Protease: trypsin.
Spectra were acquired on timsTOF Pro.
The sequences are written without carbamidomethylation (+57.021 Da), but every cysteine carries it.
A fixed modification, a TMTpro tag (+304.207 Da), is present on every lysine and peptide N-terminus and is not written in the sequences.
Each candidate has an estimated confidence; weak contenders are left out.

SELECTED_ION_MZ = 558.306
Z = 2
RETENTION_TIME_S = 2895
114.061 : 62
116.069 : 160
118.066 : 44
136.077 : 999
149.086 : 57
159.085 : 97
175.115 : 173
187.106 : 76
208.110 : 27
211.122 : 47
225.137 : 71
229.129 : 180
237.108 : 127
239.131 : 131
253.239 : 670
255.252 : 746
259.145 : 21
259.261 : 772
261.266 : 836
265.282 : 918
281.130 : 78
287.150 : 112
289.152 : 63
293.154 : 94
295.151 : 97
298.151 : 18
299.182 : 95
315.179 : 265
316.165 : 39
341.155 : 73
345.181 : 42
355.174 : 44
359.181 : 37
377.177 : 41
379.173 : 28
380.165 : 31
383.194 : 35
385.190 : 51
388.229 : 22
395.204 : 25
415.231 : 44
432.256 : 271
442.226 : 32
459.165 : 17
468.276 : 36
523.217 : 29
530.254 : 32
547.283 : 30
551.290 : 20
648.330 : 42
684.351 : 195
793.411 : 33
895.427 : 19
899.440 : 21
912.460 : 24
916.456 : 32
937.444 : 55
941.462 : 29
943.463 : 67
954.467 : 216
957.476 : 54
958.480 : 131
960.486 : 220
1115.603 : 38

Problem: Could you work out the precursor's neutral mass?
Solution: Neutral mass = 2 × (m/z − 1.00728) = 1114.597 Da.

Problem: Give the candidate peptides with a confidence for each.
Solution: YTDVGTR (probable)

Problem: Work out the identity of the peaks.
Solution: 432.256 is y(4) | 547.283 is y(5) +D | 648.330 is y(6) +T | 468.276 is b(1) +Y | 684.351 is b(3) +TD | 315.179 is y(3)-H2O | 316.165 is y(3)-NH3 | 415.231 is y(4)-NH3 | 530.254 is y(5)-NH3 | 1115.603 is parent | 136.077 is Y immonium